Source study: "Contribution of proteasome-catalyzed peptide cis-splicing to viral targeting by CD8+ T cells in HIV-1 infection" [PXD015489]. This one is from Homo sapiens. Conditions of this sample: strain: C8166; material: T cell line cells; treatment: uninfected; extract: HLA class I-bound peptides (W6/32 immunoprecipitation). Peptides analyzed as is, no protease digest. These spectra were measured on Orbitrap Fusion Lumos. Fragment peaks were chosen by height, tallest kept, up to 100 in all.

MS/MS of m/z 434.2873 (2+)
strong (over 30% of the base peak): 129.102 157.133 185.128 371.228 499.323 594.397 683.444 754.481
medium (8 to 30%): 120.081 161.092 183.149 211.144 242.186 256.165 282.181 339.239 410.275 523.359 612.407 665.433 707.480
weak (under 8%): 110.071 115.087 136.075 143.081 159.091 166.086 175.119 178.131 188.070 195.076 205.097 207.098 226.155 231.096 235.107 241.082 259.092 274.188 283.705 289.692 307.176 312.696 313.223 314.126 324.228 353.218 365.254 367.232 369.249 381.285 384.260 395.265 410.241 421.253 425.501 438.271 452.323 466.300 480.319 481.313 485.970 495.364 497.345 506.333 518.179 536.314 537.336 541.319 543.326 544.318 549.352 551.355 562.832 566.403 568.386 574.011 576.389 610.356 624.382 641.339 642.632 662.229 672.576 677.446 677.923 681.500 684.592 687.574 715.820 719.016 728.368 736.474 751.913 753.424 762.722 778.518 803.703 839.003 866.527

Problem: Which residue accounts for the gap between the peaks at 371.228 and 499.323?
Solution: Gap of 128.095 observed, consistent with residue mass 128.095 for lysine (K).

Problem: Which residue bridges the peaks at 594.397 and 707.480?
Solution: For a gap of 113.083, the match is leucine or isoleucine (L/I), with residue mass 113.084.

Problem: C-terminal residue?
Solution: Alanine [A].

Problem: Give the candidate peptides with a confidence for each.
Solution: LAALKPLAA 0.99

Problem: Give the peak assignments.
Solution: 683.444 y7+, 371.228 y4+, 157.133 a2+, 185.128 b2+, 754.481 y8+, 499.323 y5+, 594.397 b6+, 612.407 y6+, 211.144 int. PL, 256.165 b3+, 410.275 int. ALKP, 282.181 int. PLA, 242.186 int. LK, 161.092 y2+, 707.480 b7+, 339.239 int. LKP, 183.149 int. PL-CO, 384.260 int. AALK, 778.518 b8+, 313.223 int. ALK, 566.403 a6+, 497.345 b5+, 452.323 int. LKPL, 226.155 int. KP, 353.218 y4-H2O+, 369.249 b4+, 143.081 y2-H2O+, 480.319 b5-NH3+, 576.389 b6-H2O+

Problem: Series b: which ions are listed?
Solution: b2, b3, b4, b5, b6, b7 and b8.